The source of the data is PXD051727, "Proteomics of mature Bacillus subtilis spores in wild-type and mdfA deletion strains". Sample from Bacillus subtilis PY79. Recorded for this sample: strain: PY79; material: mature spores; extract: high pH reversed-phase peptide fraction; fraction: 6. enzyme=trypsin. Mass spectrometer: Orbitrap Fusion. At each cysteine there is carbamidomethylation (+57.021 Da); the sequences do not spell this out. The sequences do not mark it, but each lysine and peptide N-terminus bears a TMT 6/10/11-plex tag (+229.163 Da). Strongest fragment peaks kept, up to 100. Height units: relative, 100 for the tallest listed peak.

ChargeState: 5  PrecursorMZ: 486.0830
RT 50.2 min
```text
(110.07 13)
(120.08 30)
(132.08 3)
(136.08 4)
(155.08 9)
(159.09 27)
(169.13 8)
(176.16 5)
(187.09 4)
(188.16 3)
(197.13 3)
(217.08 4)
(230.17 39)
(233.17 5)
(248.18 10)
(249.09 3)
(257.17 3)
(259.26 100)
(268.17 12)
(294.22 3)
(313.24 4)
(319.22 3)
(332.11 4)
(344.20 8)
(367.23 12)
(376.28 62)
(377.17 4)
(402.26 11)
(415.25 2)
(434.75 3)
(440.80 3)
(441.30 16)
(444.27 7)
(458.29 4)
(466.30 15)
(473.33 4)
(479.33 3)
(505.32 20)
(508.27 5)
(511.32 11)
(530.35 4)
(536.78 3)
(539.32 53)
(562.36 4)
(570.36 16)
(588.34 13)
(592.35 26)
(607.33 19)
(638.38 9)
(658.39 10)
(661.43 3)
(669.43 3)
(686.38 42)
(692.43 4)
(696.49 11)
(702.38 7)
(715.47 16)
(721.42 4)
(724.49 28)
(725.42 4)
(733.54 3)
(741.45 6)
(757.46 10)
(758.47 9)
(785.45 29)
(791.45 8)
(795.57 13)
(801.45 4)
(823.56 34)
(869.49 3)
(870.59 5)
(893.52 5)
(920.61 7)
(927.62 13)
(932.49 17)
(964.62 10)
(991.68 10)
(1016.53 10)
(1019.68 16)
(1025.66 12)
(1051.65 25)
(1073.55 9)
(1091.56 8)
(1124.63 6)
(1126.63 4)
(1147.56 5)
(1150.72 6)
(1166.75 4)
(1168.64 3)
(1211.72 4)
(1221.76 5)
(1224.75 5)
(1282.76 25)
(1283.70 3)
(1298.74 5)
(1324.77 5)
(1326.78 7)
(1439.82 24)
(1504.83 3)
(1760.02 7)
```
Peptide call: KHVPVFISEDM(ox)VGHK
Confidence in the match: 0.99
Other contenders: none
Calculated mass: 2425.3760 Da
Matched intensity: 27%
Taxon: Bacillus subtilis
Neutral mass: 2425.379 Da
Peak annotations:
110.07  imm. H
120.08  imm. F
230.17  intact tag
257.17  y2 2+
294.22  b1 2+
332.11  internal SED
344.20  internal PVF
376.28  y1
570.36  y3
669.43  y4
696.49  a2
724.49  b2
795.57  a3
823.56  b3
920.61  b4
991.68  a5
1019.68  b5
1147.56  y8
1166.75  b6
Probably co-isolated: DVYIAVSGSSKK (4+, m/z 486.05): b2 444.27, b3 607.33, y2 733.54, b5 791.45, y5 964.62, y6 1051.65, y7 1150.72, y8 1221.76